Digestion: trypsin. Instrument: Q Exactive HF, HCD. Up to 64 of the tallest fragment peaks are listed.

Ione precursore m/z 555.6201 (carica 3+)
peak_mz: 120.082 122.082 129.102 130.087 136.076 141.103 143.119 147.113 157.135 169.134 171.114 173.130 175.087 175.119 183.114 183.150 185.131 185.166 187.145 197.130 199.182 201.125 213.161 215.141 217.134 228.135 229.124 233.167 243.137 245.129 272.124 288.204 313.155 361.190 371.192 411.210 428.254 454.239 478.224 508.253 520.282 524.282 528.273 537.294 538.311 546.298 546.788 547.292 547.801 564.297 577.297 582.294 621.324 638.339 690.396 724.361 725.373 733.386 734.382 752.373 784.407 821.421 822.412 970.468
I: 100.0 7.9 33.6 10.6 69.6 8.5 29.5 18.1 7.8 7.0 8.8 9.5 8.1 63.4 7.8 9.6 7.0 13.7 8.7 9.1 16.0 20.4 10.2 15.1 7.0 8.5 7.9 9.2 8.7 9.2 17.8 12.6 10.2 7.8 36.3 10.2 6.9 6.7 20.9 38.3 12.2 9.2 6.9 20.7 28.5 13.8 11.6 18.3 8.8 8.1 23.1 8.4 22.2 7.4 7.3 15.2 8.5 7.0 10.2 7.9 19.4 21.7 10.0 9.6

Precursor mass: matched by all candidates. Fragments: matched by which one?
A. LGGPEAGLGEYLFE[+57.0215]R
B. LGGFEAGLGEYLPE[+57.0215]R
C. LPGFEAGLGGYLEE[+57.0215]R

Answer: A (LGGPEAGLGEYLFE[+57.0215]R). Matched fragment ions of the b and y series: 9 for A, 5 for B and 2 for C.

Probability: 90%
Assignments:
Imm-F	120.082
Imm-Y	136.076
a2+	143.119
b2+	171.114
y1+	175.119
b3+	228.135
y2+	361.190
b5+	454.239
y3+	508.253
b7+	582.294
b9-H2O+	734.382
y5+	784.407
y7+	970.468